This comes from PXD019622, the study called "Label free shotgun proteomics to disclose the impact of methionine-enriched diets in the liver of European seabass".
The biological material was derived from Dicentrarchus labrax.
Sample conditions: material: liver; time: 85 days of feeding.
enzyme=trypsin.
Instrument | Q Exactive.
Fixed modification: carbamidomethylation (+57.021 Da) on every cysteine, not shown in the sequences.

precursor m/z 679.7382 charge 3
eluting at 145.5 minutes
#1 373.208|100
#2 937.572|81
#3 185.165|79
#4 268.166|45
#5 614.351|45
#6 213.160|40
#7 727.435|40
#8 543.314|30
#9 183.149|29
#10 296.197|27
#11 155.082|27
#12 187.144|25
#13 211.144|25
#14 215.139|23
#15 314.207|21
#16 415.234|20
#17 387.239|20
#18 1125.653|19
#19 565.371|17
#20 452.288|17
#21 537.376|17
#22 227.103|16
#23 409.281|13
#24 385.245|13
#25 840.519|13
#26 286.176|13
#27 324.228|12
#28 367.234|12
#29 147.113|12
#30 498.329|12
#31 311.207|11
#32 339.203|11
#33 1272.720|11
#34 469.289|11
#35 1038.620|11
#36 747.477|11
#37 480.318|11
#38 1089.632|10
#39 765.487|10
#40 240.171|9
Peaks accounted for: 373.21: y3; 937.57: y9; 185.17: a2; 268.17: int PGL; 614.35: y6; 213.16: b2; 727.44: y7; 543.31: y5; 183.15: int PL-CO; 296.20: b3-H2O; 155.08: int PG; 187.14: int IT-CO; 211.14: int PL; 215.14: int IT; 314.21: b3; 415.23: int PGLF; 1125.65: y11; 565.37: int PLLAGL; 452.29: int PLLAG; 227.10: int PE; 409.28: b4-H2O; 840.52: y8; 286.18: int TIA; 324.23: int PLL; 147.11: y1; 498.33: b5; 339.20: int IAPG; 1272.72: y12; 469.29: y9 2+; 1038.62: y10; 747.48: b8-H2O; 480.32: b5-H2O; 765.49: b8
ID: VITIAPGLFSTPLLAGLPEK (99%)
Modified residues: none | Chemical formula: C97H161N21O26 | Monoisotopic mass: 2036.1922 Da | Mass error: +0.3 ppm | Matched intensity: 91% | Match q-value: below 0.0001 | Source protein: 3-hydroxyacyl-CoA dehydrogenase type-2 (A0A8P4GI44) | Residues: 211-230 | Taxon: Dicentrarchus labrax